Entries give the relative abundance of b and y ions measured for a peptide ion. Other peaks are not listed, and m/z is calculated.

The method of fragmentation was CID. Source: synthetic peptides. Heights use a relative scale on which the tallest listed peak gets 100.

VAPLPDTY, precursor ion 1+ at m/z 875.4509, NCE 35
	283.129[2] y2
	381.250[2] b4
	495.209[52] y4
	694.377[15] b7
	705.345[100] y6
	776.383[2] y7

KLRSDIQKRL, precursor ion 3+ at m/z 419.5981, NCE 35
	242.186[5] b2
	243.163[3] b4++
	272.682[11] y4++
	288.203[6] y2
	300.677[14] b5++
	329.224[100] y5++
	357.219[9] b6++
	398.287[14] b3
	416.298[5] y3
	485.319[2] b4
	508.304[17] y8++
	544.357[24] y4
	563.346[14] b9++
	564.846[56] y9++
	600.346[32] b5
	657.441[12] y5
	713.430[3] b6

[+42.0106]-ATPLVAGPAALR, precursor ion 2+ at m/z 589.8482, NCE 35
	175.119[1] y1
	288.203[4] y2
	312.155[2] b3
	359.240[3] y3
	425.239[17] b4
	482.801[100] y10++
	524.308[57] b5
	527.330[22] y5
	533.324[15] y11++
	584.352[65] y6
	595.345[14] b6
	652.366[19] b7
	655.389[45] y7
	754.457[10] y8
	820.456[3] b9
	867.541[1] y9
	891.493[6] b10
	964.594[4] y10
	1004.578[3] b11

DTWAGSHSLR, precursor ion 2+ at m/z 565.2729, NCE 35
	175.119[3] y1
	217.082[3] b2
	288.203[7] y2
	328.677[4] y6++
	364.196[9] y7++
	375.235[15] y3
	403.161[15] b3
	457.236[85] y8++
	474.198[11] b4
	507.759[37] y9++
	512.294[19] y4
	531.220[3] b5
	599.326[17] y5
	618.252[2] b6
	656.347[100] y6
	727.385[72] y7
	755.311[5] b7
	842.343[3] b8
	913.464[12] y8
	955.427[3] b9

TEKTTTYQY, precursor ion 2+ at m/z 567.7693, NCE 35
	182.081[17] y1
	231.098[17] b2
	310.140[20] y2
	331.671[2] b6++
	359.193[8] b3
	413.203[5] b7++
	452.724[1] y7++
	460.240[6] b4
	473.203[14] y3
	477.232[100] b8++
	517.245[2] y8++
	561.288[6] b5
	662.336[22] b6
	675.298[5] y5
	776.346[15] y6
	825.399[46] b7
	904.441[36] y7
	953.457[56] b8